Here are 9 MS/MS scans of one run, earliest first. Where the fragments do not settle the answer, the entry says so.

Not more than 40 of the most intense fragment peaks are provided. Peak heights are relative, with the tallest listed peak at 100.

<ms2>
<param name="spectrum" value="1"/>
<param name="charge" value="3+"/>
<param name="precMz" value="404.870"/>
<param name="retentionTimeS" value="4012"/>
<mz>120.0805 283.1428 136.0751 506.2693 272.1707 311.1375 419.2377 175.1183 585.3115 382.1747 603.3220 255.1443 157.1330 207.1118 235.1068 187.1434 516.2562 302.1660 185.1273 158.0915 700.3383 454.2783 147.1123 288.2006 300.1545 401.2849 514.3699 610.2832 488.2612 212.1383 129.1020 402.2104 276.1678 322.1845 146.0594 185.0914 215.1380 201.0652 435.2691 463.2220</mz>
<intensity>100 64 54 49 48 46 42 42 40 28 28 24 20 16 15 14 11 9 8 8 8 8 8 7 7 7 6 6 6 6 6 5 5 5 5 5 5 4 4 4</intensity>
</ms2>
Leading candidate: FYALDPSFPR
ID confidence: high, 99%
Monoisotopic mass: 1211.5975 Da | Intensity explained: 87% | Backbone bonds with an ion: 7 of 9
Peaks accounted for:
- 120.0805: imm(F)
- 136.0751: imm(Y)
- 157.1330: int(AL-CO)
- 158.0915: y1-NH3
- 175.1183: y1
- 185.0914: int(PS)
- 185.1273: int(AL)
- 207.1118: int(YA-CO)
- 235.1068: int(YA)
- 255.1443: y2-NH3
- 272.1707: y2
- 283.1428: a2
- 300.1545: int(ALD)
- 302.1660: y5^2+
- 311.1375: b2
- 382.1747: b3
- 402.2104: y3-NH3
- 419.2377: y3
- 488.2612: y4-H2O
- 506.2693: y4
- 585.3115: y5-H2O
- 603.3220: y5
- 610.2832: b5
- 700.3383: y6-H2O

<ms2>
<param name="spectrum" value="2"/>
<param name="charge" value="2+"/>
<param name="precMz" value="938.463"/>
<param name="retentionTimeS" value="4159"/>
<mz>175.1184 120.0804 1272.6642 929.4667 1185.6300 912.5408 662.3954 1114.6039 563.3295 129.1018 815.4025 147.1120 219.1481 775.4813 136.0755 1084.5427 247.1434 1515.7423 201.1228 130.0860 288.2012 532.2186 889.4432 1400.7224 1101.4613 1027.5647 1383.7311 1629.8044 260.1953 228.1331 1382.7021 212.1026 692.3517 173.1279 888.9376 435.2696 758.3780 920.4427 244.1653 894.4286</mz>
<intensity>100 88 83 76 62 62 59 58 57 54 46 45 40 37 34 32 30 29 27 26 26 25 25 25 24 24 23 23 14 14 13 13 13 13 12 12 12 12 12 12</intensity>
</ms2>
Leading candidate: VFNDQSASDHIVQFLR
ID confidence: high, 99%
Monoisotopic mass: 1874.9275 Da | Intensity explained: 75% | Backbone bonds with an ion: 15 of 15
Peaks accounted for:
- 120.0804: imm(F)
- 175.1184: y1
- 219.1481: a2
- 228.1331: int(VQ)
- 247.1434: b2
- 288.2012: y2
- 435.2696: y3
- 563.3295: y4
- 662.3954: y5
- 692.3517: y12-NH3^2+
- 758.3780: y13^2+
- 775.4813: y6
- 815.4025: y14^2+
- 888.9376: y15^2+
- 889.4432: y15^2+ iso1
- 912.5408: y7
- 929.4667: precursor-H2O^2+
- 1027.5647: y8
- 1101.4613: b10
- 1114.6039: y9
- 1185.6300: y10
- 1272.6642: y11
- 1382.7021: y12-H2O
- 1400.7224: y12
- 1515.7423: y13
- 1629.8044: y14

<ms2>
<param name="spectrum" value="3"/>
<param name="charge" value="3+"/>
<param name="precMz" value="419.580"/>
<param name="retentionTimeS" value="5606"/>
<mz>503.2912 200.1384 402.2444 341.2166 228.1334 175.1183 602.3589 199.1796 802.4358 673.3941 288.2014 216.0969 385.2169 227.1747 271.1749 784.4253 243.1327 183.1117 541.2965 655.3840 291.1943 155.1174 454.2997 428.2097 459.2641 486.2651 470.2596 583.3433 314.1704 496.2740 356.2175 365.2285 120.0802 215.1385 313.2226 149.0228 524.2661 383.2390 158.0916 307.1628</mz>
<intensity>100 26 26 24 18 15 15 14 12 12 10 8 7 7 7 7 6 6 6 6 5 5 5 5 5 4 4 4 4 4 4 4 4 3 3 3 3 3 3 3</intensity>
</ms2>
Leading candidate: NLIIEAVTNLR selected as M+1
ID confidence: fairly high, 90%
Monoisotopic mass: 1254.7296 Da | Intensity explained: 85% | Backbone bonds with an ion: 9 of 10
Peaks accounted for:
- 158.0916: y1-NH3
- 175.1183: y1
- 199.1796: int(LI-CO)
- 200.1384: a2
- 215.1385: int(IE-CO)
- 216.0969: int(TN)
- 227.1747: int(LI)
- 228.1334: b2
- 243.1327: int(IE)
- 271.1749: y2-NH3
- 288.2014: y2
- 313.2226: a3
- 314.1704: int(IEA)
- 341.2166: b3
- 356.2175: int(IIE)
- 385.2169: y3-NH3
- 402.2444: y3
- 454.2997: b4
- 486.2651: y4-NH3
- 503.2912: y4
- 583.3433: b5
- 602.3589: y5
- 655.3840: y6-H2O
- 673.3941: y6
- 784.4253: y7-H2O
- 802.4358: y7

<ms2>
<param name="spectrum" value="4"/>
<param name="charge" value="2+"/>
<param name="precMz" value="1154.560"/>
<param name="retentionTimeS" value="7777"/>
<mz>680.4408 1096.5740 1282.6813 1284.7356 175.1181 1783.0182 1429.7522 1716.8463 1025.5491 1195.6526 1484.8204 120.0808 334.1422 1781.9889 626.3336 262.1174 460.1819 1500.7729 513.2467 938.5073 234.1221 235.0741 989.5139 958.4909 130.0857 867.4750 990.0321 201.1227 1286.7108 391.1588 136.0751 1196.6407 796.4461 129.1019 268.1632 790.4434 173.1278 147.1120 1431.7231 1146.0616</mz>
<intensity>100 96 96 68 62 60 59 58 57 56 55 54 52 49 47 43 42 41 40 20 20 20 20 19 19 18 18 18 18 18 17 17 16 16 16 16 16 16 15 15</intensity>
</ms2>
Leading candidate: NFESLSEAFSVASAAAVLSHNR selected as M+1
ID confidence: fairly high, 90%
Monoisotopic mass: 2306.1291 Da | Intensity explained: 58% | Backbone bonds with an ion: 15 of 21
Peaks accounted for:
- 120.0808: imm(F)
- 173.1278: int(SL-CO)
- 175.1181: y1
- 201.1227: int(SL)
- 234.1221: a2
- 262.1174: b2
- 391.1588: b3
- 460.1819: b4-H2O
- 513.2467: y4
- 626.3336: y5
- 796.4461: y7
- 867.4750: y8
- 938.5073: y9
- 1025.5491: y10
- 1096.5740: y11
- 1195.6526: y12
- 1282.6813: y13
- 1429.7522: y14
- 1500.7729: y15
- 1716.8463: y17

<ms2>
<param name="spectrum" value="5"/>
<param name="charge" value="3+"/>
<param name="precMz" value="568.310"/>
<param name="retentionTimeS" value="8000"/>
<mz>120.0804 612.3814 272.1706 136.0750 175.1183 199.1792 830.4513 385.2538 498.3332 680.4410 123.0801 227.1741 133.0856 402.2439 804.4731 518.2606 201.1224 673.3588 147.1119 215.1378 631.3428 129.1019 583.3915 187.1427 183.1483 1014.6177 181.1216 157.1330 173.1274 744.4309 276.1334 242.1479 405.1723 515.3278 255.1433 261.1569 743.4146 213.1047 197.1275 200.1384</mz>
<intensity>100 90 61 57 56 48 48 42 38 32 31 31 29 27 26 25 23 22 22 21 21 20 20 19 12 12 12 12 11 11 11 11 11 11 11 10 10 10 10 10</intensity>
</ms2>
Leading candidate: LLFQELQ[+0.9840]SMNIIPR
ID confidence: fairly high, 85%
Runners-up: LLFQELQSMNIIPR selected as M+1 (very low, 15%)
Monoisotopic mass: 1701.9124 Da | Intensity explained: 58% | Backbone bonds with an ion: 10 of 13
Peaks accounted for for the leading candidate:
- 120.0804: imm(F)
- 175.1183: y1
- 199.1792: a2
- 227.1741: b2
- 255.1433: y2-NH3
- 261.1569: int(LF)
- 272.1706: y2
- 276.1334: int(FQ)
- 385.2538: y3
- 405.1723: int(FQE)
- 498.3332: y4
- 518.2606: int(LFQE)
- 612.3814: y5
- 631.3428: b5
- 743.4146: y6
- 744.4309: b6
- 830.4513: y7

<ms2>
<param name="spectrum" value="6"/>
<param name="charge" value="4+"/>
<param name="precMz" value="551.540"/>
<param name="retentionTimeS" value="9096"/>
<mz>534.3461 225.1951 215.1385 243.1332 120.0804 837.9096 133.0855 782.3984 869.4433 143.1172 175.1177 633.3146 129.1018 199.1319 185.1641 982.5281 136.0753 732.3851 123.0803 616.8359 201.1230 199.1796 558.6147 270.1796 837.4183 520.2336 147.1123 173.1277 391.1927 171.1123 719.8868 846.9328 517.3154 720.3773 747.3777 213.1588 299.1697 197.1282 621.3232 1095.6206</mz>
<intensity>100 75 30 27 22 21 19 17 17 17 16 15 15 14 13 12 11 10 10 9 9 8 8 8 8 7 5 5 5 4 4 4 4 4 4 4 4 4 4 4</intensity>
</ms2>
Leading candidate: LEVGIQAMEHLIHVLQ[+0.9840]TDR
ID confidence: high, 99%
Monoisotopic mass: 2202.1467 Da | Intensity explained: 37% | Backbone bonds with an ion: 12 of 18
Peaks accounted for:
- 175.1177: y1
- 215.1385: a2
- 243.1332: b2
- 270.1796: int(VGI)
- 299.1697: int(GIQ)
- 391.1927: y3
- 520.2336: y4
- 616.8359: y10^2+
- 621.3232: y16^3+
- 633.3146: y5
- 732.3851: y6
- 782.3984: y13^2+
- 837.4183: y14-H2O^2+
- 837.9096: y14-NH3^2+
- 869.4433: y7
- 982.5281: y8
- 1095.6206: y9

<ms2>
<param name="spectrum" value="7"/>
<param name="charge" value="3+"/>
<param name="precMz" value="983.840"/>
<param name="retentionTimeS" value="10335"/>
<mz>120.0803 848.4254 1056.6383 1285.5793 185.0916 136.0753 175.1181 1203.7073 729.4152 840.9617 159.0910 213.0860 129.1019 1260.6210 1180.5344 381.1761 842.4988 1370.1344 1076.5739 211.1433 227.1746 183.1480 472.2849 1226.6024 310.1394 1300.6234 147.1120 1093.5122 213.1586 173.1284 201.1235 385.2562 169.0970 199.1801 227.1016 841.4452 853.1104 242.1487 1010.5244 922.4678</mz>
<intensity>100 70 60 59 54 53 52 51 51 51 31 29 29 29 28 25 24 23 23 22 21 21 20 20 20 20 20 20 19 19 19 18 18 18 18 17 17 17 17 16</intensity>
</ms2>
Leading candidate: VTGQHPEVPPAFWN[+0.9840]NAFTLLSAVSLPR
ID confidence: low, 55%
Runners-up: VTGQHPEVPPAFWNN[+0.9840]AFTLLSAVSLPR (very low, 35%); anything else (very low, 10%)
Peaks accounted for for the leading candidate:
- 120.0803: imm(F)
- 159.0910: imm(W)
- 169.0970: int(PA)
- 173.1284: a2
- 175.1181: y1
- 183.1480: int(LP-CO)
- 199.1801: int(LL-CO)
- 201.1235: b2
- 211.1433: int(LP)
- 227.1016: int(PE)
- 227.1746: int(LL)
- 385.2562: y3
- 472.2849: y4
- 729.4152: y7
- 842.4988: y8
- 848.4254: b8
- 1056.6383: y10
- 1203.7073: y11
- 1260.6210: b12

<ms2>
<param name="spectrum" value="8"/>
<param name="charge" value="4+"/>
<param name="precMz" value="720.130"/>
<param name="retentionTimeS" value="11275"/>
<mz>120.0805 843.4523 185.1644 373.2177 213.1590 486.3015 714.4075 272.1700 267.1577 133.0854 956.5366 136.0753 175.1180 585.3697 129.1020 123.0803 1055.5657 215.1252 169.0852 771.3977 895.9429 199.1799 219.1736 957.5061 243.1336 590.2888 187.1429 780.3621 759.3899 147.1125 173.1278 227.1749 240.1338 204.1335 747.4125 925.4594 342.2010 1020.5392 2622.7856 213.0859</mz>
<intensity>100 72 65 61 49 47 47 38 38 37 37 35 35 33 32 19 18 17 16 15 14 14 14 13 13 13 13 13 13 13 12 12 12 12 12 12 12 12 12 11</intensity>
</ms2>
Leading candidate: VLETPQ[+0.9840]EIHTVSSEAVSLLEEVITPR
ID confidence: medium, 65%
Runners-up: VLETPQEIHTVSSEAVSLLEEVITPR selected as M+1 (very low, 25%)
Peaks accounted for for the leading candidate:
- 175.1180: y1
- 185.1644: a2
- 199.1799: int(LL-CO)
- 213.1590: b2
- 227.1749: int(LL)
- 243.1336: int(LE)
- 272.1700: y2
- 342.2010: b3
- 373.2177: y3
- 486.3015: y4
- 585.3697: y5
- 714.4075: y6
- 843.4523: y7
- 895.9429: b17-H2O^2+
- 956.5366: y8

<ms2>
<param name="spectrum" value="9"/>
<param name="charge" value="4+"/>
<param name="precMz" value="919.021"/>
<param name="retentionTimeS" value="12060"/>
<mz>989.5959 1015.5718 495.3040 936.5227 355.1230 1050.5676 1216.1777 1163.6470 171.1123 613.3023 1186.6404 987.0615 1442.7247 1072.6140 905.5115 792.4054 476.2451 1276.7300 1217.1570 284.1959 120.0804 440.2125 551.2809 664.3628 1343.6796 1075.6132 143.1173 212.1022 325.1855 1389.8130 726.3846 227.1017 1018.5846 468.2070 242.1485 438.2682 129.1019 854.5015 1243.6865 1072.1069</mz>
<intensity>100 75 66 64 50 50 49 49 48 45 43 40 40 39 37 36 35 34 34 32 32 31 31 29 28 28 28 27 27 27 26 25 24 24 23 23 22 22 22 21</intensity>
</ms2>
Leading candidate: GLLPEPNILQLLN[+0.9840]NLGPSASLQLLLNPLLHGSAGGK
ID confidence: very low, 35%
Runners-up: GLLPEPNILQLLNN[+0.9840]LGPSASLQLLLNPLLHGSAGGK (very low, 30%); GLLPEPNILQLLNNLGPSASLQLLLNPLLHGSAGGK selected as M+1 (very low, 20%)
Peaks accounted for for the leading candidate:
- 129.1019: y1-H2O
- 143.1173: a2
- 171.1123: b2
- 212.1022: int(PN)
- 227.1017: int(PE)
- 242.1485: int(LQ)
- 284.1959: b3
- 325.1855: int(PNI)
- 438.2682: int(PNIL)
- 476.2451: y6
- 551.2809: int(PEPNI)
- 613.3023: y7
- 664.3628: int(PEPNIL)
- 726.3846: y8
- 936.5227: y10
- 987.0615: y20^2+
- 1015.5718: y21^2+
- 1050.5676: y11
- 1072.1069: y22^2+
- 1072.6140: y22^2+ iso1
- 1075.6132: b10
- 1163.6470: y12
- 1186.6404: y24^2+
- 1276.7300: y13
- 1389.8130: y14

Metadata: Species sampled: Homo sapiens. Recorded for this sample: run type: fraction series; strain: HEK293; material: cells; dose: 1 mg peptide; fraction: 03. Cleaved with trypsin. Fragmentation | HCD.